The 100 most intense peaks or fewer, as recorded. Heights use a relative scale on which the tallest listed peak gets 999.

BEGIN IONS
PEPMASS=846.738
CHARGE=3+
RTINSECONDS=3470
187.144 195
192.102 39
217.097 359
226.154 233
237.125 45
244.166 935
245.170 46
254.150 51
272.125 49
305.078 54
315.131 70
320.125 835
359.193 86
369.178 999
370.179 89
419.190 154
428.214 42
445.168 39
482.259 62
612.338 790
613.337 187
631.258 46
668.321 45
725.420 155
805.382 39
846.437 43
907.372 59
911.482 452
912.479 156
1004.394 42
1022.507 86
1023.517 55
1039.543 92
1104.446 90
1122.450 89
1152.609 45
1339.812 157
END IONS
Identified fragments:
ion	m/z
y2 +PK	244.166
y3 +D	359.193
y6 +PGV	612.338
y7 +L	725.420
y9 +GE	911.482
y10 +Q	1039.543
b2 +[Carbamidomethyl]-FD	320.125
b3 +V	419.190
b7	907.372
b9 +NT	1122.450
y2-H2O	226.154
y10-NH3	1022.507
b8-NH3	1004.394
b9-H2O	1104.446
internal PGV	254.150
internal GVD	272.125
internal QGE	315.131
internal PGVD	369.178
internal LQGE	428.214
y2 M+1	245.170
internal PGVD M+1	370.179
y6 M+1	613.337
y9 M+1	912.479
y10-NH3 M+1	1023.517
Best candidate: [Carbamidomethyl]-FDVTEEENTYTLQGELPGVDPK - 0.55; FD[Carbamidomethyl]VTEEENTYTLQGELPGVDPK - 0.15

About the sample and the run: Sample: Sordaria macrospora. Sample details: genotype: wild type; medium: SWG medium. The digest was prepared with trypsin. Measured on Q Exactive HF (HCD).